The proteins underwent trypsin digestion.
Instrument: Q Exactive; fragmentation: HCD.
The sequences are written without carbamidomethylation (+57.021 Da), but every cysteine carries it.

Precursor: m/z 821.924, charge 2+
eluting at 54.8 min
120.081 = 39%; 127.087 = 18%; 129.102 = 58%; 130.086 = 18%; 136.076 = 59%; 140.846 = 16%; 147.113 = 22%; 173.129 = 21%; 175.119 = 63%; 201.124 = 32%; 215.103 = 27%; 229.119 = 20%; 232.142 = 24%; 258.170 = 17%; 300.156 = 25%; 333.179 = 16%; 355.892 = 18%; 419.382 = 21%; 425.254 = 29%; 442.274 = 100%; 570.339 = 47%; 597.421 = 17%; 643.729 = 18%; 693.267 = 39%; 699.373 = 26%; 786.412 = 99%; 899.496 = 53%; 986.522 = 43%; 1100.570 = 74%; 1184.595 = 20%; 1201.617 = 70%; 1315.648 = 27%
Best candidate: VDLNTNSLSEQPLGR (prob. 0.99)
PTMs: none
Elemental formula: C68H115N21O26
Share of listed intensity explained: 66%
Bonds covered: 12 of 14
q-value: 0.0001
Fragment annotation: 173.13 is SL-CO internal, 175.12 is y1, 201.12 is SL internal, 215.10 is b2, 229.12 is DL internal, 232.14 is y2, 425.25 is y4-NH3, 442.27 is y4, 570.34 is y5, 699.37 is y6, 786.41 is y7, 899.50 is y8, 986.52 is y9, 1100.57 is y10, 1184.60 is y11-NH3, 1201.62 is y11, 1315.65 is y12